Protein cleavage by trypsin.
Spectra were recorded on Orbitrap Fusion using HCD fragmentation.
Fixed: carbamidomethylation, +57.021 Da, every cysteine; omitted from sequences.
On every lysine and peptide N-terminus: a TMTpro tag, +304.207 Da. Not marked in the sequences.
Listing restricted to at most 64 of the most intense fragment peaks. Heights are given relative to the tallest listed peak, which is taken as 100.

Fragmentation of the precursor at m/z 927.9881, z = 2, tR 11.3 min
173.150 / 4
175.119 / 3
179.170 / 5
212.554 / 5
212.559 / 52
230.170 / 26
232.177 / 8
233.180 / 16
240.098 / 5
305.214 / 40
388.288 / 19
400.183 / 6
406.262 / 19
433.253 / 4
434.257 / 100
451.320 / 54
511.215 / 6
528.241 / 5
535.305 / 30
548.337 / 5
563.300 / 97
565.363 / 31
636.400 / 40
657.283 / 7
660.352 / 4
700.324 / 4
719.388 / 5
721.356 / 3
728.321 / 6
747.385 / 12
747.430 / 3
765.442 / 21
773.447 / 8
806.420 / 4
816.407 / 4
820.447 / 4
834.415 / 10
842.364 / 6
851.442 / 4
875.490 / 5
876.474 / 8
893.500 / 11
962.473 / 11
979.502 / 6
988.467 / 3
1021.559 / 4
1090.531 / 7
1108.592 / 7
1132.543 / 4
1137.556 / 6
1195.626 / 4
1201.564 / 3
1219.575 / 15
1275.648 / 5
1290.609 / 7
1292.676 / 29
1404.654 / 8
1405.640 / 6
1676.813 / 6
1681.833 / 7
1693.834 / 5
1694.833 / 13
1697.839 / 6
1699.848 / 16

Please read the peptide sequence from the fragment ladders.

For the precursor at m/z 927.9881 in charge state 2+, the neutral mass is 1853.962 Da.

Series: y; read from: C-terminus; start: water plus a proton (19.018):
y1 451.320: +432.302 = K(+304.21)
y2 565.363: +114.043 = N
y3 636.400: +71.037 = A
y4 765.442: +129.042 = E
y5 893.500: +128.058 = Q
y6 1021.559: +128.059 = Q
y7 1108.592: +87.033 = S
y8 1195.626: +87.034 = S
y9 1292.676: +97.050 = P
Last y ion to MH+: 562.29 = a gap consistent with E + E, after taking off the terminal +304.21

We read the b series from the N-terminus, starting from a proton (1.007):
b1 434.257: +433.250 = E with the terminal +304.21
b2 563.300: +129.043 = E
b3 660.352: +97.052 = P
b4 747.385: +87.033 = S
b5 834.415: +87.030 = S
b6 962.473: +128.058 = Q
b7 1090.531: +128.058 = Q
b8 1219.575: +129.044 = E
b9 1290.609: +71.034 = A
b10 1404.654: +114.045 = N
Last b ion to whole peptide (MH+, less water): 432.30 = K(+304.21)

Matched to EEPSSQQEANK, 1853.962 Da calc.

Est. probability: 99%
Assignments: 451.32 (y1), 565.36 (y2), 636.40 (y3), 765.44 (y4), 893.50 (y5), 1021.56 (y6), 1108.59 (y7), 1195.63 (y8), 1292.68 (y9), 434.26 (b1), 563.30 (b2), 660.35 (b3), 747.39 (b4), 834.42 (b5), 962.47 (b6), 1090.53 (b7), 1219.58 (b8), 1290.61 (b9), 1404.65 (b10), 548.34 (y2-NH3), 747.43 (y4-H2O), 875.49 (y5-H2O), 876.47 (y5-NH3), 1275.65 (y9-NH3), 816.41 (b5-H2O), 1201.56 (b8-H2O), 406.26 (a1), 535.31 (a2), 719.39 (a4), 806.42 (a5), 400.18 (int PSSQ), 528.24 (int PSSQQ), 657.28 (int PSSQQE), 305.21 (intact tag)